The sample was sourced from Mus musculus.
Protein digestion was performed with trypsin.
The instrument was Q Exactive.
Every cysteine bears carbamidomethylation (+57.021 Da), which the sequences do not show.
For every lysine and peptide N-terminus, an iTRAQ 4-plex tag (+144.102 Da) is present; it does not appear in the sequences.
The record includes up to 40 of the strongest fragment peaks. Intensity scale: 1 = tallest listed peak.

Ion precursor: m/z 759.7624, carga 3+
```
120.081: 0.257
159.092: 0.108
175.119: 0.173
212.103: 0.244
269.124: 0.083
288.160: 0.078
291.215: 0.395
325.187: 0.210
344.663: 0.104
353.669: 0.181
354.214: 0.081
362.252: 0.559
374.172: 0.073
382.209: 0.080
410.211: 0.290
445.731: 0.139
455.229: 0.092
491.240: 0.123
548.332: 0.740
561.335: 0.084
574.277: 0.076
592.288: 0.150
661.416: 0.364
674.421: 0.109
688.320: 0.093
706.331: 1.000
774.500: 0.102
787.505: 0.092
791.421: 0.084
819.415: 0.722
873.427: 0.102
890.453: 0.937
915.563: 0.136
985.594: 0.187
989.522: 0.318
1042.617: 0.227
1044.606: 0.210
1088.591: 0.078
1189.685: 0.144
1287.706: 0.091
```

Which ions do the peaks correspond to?
291.215 = y1, 362.252 = y2, 548.332 = y3, 661.416 = y4, 774.500 = y5, 985.594 = y7, 1042.617 = y8, 1189.685 = y9, 491.240 = b3, 592.288 = b4, 706.331 = b5, 819.415 = b6, 890.453 = b7, 989.522 = b8, 1088.591 = b9, 574.277 = b4-H2O, 688.320 = b5-H2O, 873.427 = b7-NH3, 791.421 = a6, 212.103 = int. PN, 269.124 = int. GPN, 325.187 = int. PNL, 382.209 = int. GPNL, 120.081 = imm(F), 159.092 = imm(W)

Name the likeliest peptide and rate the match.
MTNTNLAVVFGPNLLWAK, probability 0.99

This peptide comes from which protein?
Rho GTPase-activating protein 1 (Arhgap1, Q5FWK3), residues 387 to 404.